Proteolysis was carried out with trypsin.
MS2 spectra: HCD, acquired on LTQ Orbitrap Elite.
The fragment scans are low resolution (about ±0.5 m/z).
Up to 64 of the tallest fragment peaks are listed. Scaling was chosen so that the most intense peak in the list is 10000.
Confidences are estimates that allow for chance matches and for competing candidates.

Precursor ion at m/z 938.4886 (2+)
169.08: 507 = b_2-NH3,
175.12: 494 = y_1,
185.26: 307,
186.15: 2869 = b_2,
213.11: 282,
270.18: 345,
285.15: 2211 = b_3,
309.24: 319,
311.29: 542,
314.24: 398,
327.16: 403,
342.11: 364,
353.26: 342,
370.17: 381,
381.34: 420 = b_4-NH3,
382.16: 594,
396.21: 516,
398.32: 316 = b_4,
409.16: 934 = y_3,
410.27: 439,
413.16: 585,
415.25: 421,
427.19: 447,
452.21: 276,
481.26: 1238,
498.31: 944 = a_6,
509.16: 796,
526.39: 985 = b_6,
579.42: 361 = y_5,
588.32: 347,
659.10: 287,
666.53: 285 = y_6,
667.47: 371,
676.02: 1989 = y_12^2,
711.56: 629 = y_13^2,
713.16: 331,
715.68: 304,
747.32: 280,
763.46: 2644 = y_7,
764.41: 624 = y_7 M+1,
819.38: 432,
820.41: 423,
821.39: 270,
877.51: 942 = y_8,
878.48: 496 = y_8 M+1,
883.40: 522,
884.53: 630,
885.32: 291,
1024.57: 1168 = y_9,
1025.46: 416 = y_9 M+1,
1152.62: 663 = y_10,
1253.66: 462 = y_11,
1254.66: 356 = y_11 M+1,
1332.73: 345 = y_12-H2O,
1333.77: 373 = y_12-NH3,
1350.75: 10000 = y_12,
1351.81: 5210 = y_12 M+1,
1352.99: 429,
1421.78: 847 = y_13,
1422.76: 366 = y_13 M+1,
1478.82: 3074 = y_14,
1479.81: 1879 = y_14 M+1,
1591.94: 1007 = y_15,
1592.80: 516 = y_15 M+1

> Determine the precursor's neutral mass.
First m/z − 1.00728, then × 2: 1874.963 Da.

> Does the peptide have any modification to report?
None to report.

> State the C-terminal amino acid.
Arginine, R.

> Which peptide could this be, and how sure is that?
GQVLGAPTQFNPSGIAYR
How sure: 99%

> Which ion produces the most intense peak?
m/z: 1350.75 | Ion: y_12 | Description: the last 12 residues (PTQFNPSGIAYR), charge 1+

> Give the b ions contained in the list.
b2, b3, b4 and b6.

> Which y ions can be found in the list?
y1, y3, y5, y6, y7, y8, y9, y10, y11, y12, y13, y14 and y15.

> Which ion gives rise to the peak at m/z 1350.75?
The ion at m/z 1350.75 is y_12, corresponding to the last 12 residues (PTQFNPSGIAYR), charge 1+.